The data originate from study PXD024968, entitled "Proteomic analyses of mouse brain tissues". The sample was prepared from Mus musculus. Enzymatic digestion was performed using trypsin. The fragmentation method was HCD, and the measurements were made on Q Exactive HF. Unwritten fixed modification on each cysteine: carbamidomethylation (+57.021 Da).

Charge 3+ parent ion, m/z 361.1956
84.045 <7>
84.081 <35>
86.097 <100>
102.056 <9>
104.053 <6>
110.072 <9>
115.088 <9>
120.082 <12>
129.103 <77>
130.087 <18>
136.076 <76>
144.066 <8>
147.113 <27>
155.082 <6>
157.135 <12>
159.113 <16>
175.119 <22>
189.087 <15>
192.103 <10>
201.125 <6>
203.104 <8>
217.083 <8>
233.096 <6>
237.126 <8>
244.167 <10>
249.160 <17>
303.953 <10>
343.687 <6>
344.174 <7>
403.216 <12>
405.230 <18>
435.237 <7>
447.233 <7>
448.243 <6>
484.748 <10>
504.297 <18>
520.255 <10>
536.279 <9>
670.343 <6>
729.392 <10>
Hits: {"LYTEKWNK": "high"}
Matched intensity: 61% | Bond coverage: 4 of 7 | Protein match: Nebulin (Neb, A0A571BF58) | Protein positions: 1743-1750 | Protein's organism: Mus musculus | Order taken from the database: T3-K5, W6-N7
Fragment matches:
84.045 <7> "immonium E-H2O"
84.081 <35> "immonium K-NH3"
86.097 <100> "immonium L/I"
102.056 <9> "immonium E"
104.053 <6> "unassigned"
110.072 <9> "unassigned"
115.088 <9> "unassigned"
120.082 <12> "unassigned"
129.103 <77> "y_1-H2O"
130.087 <18> "y_1-NH3"
136.076 <76> "immonium Y"
144.066 <8> "unassigned"
147.113 <27> "y_1"
155.082 <6> "unassigned"
157.135 <12> "unassigned"
159.113 <16> "unassigned"
175.119 <22> "unassigned"
189.087 <15> "unassigned"
192.103 <10> "unassigned"
201.125 <6> "unassigned"
203.104 <8> "unassigned"
217.083 <8> "unassigned"
233.096 <6> "unassigned"
237.126 <8> "unassigned"
244.167 <10> "unassigned"
249.160 <17> "a_2"
303.953 <10> "unassigned"
343.687 <6> "y_5-H2O 2+"
344.174 <7> "y_5-NH3 2+"
403.216 <12> "y_6 2+"
405.230 <18> "unassigned"
435.237 <7> "unassigned"
447.233 <7> "y_3"
448.243 <6> "unassigned"
484.748 <10> "y_7 2+"
504.297 <18> "unassigned"
520.255 <10> "unassigned"
536.279 <9> "unassigned"
670.343 <6> "unassigned"
729.392 <10> "unassigned"